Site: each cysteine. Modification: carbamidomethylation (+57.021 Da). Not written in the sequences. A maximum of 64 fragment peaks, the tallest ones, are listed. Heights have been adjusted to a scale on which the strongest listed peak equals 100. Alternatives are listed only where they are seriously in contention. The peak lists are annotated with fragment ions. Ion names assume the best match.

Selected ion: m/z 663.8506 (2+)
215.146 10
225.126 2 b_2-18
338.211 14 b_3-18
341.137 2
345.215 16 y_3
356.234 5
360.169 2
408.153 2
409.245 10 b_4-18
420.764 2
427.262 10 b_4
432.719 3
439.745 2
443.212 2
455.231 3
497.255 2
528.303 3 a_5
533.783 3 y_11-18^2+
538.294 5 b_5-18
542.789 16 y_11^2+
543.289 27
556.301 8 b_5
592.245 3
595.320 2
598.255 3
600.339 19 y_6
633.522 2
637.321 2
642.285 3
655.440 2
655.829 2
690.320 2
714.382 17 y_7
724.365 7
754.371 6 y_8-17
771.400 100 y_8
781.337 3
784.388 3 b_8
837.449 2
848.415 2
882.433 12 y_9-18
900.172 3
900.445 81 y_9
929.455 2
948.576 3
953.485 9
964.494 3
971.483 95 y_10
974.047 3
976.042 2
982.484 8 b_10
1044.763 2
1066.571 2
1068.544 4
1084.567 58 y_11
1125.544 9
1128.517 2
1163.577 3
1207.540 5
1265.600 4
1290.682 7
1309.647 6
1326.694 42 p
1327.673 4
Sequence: EILAEGNGPTPTK (prob. 99%)
Calculated mass: 1325.6827 Da; Explained intensity: 76%; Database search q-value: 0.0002; Order not shown by the fragments: E1-I2, P9-T10, P11-K13

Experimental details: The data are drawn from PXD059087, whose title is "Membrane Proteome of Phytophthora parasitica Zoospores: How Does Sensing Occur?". Species sampled: Phytophthora nicotianae. Cleavage enzyme: trypsin. Mass spectrometer: timsTOF Pro.